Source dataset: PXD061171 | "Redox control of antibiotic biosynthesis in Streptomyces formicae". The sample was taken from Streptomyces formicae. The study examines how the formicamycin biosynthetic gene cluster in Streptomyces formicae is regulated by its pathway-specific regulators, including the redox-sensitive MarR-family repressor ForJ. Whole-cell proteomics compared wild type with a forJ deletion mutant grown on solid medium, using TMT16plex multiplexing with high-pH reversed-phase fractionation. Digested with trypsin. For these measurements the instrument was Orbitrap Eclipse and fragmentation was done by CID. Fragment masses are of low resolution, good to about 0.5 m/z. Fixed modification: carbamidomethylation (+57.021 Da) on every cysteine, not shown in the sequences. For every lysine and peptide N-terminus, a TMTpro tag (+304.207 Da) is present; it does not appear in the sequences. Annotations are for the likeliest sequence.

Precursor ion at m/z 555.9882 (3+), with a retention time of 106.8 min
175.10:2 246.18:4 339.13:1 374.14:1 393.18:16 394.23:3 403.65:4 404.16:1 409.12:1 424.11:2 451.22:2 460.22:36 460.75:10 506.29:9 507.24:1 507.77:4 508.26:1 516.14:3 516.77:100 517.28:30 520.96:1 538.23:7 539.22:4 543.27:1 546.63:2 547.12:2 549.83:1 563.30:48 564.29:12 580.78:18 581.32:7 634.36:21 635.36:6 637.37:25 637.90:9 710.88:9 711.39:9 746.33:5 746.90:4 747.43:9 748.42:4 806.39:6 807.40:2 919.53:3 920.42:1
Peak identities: y1+ +R at 175.10 | y2+ +A at 246.18 | y3+ +F at 393.18 | y4+ +L at 506.29 | y5+ +G at 563.30 | y6+ +A at 634.36 | y7+ +L at 747.43 | b5+ at 806.39 | b6+ +I at 919.53 | b6++ at 460.22 | b7++ +L at 516.77 | b9++ +AG at 580.78 | b10++ +L at 637.37 | b11++ +F at 710.88 | b12++ +A at 746.33 | b6-H2O++ at 451.22 | b7-H2O++ at 507.77 | y3+ isotope at 394.23 | y4+ isotope at 507.24 | y5+ isotope at 564.29 | y6+ isotope at 635.36 | y7+ isotope at 748.42 | b5+ isotope at 807.40 | b6+ isotope at 920.42
Best hit: TAAEEILAGLFAR
Posterior probability: 0.99
Mods: only the fixed ones | Chemical formula: C69[13C]7H125N17[15N]2O22 | Theoretical neutral mass: 1664.9422 Da | Share of listed intensity explained: 77% | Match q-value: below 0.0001 | Organism: Streptomyces formicae | Residues whose order the peaks leave open: T1-E5